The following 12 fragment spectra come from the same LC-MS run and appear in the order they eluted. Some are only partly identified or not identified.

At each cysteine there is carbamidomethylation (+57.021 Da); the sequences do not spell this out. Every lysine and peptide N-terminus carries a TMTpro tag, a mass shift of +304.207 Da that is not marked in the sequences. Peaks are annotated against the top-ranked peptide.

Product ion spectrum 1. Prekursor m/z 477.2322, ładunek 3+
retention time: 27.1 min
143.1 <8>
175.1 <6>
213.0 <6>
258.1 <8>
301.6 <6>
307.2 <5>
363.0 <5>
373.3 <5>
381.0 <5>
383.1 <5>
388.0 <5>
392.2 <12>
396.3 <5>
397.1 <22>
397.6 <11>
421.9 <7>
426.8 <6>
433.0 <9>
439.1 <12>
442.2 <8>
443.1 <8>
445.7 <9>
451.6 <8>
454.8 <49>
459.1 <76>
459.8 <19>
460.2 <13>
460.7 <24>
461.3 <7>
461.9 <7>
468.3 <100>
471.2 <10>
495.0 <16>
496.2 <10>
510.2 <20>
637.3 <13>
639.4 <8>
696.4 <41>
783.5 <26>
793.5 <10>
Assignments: nothing assigned
Proposed sequence: no confident match

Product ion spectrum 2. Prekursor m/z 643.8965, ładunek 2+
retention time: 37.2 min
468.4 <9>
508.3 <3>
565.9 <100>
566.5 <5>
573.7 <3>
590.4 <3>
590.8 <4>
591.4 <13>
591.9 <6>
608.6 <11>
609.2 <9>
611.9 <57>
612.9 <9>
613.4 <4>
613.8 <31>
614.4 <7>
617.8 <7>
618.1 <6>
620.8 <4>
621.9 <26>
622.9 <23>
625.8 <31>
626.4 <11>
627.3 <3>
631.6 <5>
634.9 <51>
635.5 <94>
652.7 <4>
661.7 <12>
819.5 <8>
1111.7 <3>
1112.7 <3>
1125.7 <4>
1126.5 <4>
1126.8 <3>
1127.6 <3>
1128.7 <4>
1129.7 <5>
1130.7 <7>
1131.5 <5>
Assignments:
468.4 → y4
819.5 → b5
1112.7 → b8
634.9 → parent-H2O^2
Proposed sequence: GTTVRPVPR
How sure: outside chance

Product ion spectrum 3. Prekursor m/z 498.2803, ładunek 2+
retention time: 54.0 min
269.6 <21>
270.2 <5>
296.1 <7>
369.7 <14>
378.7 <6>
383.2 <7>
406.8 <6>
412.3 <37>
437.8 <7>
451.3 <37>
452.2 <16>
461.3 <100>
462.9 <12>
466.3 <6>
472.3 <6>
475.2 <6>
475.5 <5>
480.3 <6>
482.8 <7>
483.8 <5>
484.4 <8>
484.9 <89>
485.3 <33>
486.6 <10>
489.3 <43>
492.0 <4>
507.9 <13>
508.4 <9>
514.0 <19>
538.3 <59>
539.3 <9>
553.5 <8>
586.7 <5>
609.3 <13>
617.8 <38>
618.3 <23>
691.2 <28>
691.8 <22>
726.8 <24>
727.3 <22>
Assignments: nothing assigned
Proposed sequence: unidentified

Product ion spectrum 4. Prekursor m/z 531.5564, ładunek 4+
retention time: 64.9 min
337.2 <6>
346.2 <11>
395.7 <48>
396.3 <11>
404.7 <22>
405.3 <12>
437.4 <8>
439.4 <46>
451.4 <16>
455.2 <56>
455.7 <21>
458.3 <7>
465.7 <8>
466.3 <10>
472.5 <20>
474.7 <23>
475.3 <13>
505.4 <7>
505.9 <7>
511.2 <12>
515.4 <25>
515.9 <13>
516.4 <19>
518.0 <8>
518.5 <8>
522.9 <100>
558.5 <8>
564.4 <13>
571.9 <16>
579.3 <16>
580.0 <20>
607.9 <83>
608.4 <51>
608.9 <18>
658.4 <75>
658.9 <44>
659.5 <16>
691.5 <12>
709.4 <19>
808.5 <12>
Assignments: nothing assigned
Proposed sequence: unassigned

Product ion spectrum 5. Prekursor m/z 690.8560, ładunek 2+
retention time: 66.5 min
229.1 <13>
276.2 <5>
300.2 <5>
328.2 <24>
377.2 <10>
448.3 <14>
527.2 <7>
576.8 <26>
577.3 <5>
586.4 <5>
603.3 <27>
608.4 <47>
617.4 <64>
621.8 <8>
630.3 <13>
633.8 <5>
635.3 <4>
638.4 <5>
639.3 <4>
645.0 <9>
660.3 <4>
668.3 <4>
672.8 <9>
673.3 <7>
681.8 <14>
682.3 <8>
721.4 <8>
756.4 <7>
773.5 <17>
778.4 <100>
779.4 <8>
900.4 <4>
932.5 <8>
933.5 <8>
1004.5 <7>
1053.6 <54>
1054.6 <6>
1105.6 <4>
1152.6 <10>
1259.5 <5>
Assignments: nothing assigned
Proposed sequence: no peptide assigned

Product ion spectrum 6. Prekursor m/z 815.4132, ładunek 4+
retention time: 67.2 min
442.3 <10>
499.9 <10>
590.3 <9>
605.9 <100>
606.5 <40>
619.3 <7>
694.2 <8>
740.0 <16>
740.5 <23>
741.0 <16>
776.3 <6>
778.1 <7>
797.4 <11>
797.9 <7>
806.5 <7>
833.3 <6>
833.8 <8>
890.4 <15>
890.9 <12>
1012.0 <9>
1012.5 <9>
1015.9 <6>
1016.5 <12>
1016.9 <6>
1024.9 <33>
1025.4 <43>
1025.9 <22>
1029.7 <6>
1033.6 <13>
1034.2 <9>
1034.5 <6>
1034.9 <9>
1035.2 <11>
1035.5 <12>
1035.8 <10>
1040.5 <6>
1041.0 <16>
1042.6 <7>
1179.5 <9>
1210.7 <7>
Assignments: nothing assigned
Proposed sequence: no reliable match

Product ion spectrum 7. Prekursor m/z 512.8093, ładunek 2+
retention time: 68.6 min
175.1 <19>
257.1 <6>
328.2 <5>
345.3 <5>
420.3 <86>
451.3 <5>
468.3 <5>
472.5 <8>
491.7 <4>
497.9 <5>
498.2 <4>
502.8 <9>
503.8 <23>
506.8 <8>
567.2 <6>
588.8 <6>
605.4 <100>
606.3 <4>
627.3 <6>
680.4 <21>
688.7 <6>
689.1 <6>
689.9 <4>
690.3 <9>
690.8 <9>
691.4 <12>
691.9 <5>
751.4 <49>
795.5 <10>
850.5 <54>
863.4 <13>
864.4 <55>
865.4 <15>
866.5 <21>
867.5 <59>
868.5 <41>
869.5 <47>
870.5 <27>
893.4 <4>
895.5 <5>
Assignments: nothing assigned
Proposed sequence: no peptide assigned

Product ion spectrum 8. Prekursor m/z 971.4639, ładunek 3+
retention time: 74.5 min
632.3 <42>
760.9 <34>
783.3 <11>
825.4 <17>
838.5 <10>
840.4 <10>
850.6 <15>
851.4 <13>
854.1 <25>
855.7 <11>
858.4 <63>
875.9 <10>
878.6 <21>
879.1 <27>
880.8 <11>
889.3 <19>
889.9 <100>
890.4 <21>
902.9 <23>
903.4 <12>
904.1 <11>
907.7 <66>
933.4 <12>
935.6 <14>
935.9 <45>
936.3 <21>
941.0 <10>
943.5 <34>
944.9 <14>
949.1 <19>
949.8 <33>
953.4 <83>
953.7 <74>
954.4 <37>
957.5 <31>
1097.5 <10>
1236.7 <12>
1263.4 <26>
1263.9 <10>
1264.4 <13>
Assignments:
1263.4 → y11
632.3 → y11^2
1236.7 → b9
825.4 → b14^2
Proposed sequence: SDATPSPEFPTGSAPDSPDFDTLTR
How sure: uncertain

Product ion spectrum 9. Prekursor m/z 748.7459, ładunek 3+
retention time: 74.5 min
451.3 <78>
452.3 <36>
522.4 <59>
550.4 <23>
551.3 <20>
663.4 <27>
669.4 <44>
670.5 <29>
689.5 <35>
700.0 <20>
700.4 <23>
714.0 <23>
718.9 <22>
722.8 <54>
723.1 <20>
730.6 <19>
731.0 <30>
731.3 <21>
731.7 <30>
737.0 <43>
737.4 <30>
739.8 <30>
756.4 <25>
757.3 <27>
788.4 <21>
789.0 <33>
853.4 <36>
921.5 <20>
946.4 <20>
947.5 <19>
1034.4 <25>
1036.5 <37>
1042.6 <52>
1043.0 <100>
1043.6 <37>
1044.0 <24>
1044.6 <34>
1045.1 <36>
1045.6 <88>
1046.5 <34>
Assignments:
451.3 → y1
550.4 → y2
1034.4 → y8
718.9 → y12^2
921.5 → b6
Proposed sequence: MSDGLITGMAGALDGVK
How sure: favoured
Other candidates: VSGDVLTFNGGHSFAK, outside chance
The evidence is split between these peptides.

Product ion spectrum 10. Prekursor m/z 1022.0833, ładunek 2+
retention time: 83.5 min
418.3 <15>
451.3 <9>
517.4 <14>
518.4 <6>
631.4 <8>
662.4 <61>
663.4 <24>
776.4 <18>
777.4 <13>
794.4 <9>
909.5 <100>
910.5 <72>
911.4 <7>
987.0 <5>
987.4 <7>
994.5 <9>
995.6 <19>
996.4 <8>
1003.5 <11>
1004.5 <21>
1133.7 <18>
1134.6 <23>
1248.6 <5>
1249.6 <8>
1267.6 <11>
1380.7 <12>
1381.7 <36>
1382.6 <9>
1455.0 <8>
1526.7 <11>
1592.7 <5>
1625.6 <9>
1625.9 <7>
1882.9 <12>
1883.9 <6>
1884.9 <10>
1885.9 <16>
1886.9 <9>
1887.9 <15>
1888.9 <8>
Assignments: nothing assigned
Proposed sequence: unassigned

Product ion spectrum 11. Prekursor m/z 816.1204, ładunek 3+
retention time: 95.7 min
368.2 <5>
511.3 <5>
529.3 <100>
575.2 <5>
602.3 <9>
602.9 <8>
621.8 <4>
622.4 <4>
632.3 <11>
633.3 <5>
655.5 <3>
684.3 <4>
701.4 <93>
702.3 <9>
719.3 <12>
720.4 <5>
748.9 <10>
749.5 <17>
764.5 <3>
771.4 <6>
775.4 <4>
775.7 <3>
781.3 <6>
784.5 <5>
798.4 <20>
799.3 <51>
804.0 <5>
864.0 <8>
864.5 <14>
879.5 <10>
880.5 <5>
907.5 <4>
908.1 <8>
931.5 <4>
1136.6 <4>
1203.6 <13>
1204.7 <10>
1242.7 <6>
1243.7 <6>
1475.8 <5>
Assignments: nothing assigned
Proposed sequence: unidentified

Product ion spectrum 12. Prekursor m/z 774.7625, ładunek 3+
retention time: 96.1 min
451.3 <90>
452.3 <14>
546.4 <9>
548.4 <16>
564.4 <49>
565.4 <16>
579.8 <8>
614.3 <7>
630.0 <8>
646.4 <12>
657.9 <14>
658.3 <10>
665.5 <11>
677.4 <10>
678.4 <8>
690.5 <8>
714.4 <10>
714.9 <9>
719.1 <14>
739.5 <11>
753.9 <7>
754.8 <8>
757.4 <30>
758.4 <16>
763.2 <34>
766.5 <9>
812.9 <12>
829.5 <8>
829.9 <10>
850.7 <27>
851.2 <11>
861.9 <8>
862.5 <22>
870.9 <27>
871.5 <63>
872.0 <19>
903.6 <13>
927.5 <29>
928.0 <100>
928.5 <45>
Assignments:
451.3 → y1
564.4 → y2
665.5 → y3
766.5 → y4
579.8 → b7^2
657.9 → b9^2
714.4 → b10^2
829.5 → b12^2
546.4 → y2-H2O
927.5 → b14-H2O^2
452.3 → y1 M+1
565.4 → y2 M+1
Proposed sequence: ADYFEVEVGLETTLK
How sure: probable
Formula: C94[13C]14H170N18[15N]4O33 | Intensity explained: 32% | Backbone bonds with an ion: 7 of 14

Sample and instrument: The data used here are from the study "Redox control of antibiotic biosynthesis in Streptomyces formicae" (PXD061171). Species of origin: Streptomyces formicae. Recorded for this sample: material: whole-cell biomass; medium: SFM agar; time: 5 days growth. Proteins were proteolysed with trypsin. Peptides were fragmented with CID and the spectra were recorded on Orbitrap Eclipse. Fragment m/z values are accurate only to about 0.5.